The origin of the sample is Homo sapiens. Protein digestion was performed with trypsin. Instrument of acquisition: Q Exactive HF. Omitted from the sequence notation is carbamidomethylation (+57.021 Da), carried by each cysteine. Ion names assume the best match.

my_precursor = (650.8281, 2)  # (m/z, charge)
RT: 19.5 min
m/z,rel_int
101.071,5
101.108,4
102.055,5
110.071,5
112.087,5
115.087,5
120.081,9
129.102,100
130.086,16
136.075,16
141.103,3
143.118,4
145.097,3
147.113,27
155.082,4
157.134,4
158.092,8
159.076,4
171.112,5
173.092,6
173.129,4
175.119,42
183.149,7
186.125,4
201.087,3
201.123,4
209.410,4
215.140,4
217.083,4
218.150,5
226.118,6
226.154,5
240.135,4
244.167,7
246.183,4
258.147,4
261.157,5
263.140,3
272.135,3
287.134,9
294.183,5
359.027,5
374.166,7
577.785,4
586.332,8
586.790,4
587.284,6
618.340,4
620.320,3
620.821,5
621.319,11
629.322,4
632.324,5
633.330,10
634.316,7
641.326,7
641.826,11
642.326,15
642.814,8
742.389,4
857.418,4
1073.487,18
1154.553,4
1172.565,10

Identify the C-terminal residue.
K, lysine.

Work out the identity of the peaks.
[(147.113, "y1 +K"), (294.183, "y2 +F"), (742.389, "y5 +REY"), (857.418, "y6 +N(deam)"), (1073.487, "y8 +SQ(deam)"), (1172.565, "y9 +V"), (586.790, "y9^2"), (1154.553, "b9"), (577.785, "b9^2"), (129.102, "y1-18"), (130.086, "y1-17"), (101.108, "a1"), (641.826, "parent-18^2"), (642.326, "parent-17^2"), (102.055, "immonium E"), (112.087, "immonium R-17"), (120.081, "immonium F"), (136.075, "immonium Y")]

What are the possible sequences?
KVSQ(deam)N(deam)REYFK
Probability: 0.98
Other candidates: n/a

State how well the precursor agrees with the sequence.
Calc. m/z 650.8302, error -3.3 ppm.

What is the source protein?
Neutrophil gelatinase-associated lipocalin (LCN2, P80188), residues 145 to 154.

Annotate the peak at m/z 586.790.
At m/z 586.790: y9^2, corresponding to the last 9 residues (VSQNREYFK), charge 2+.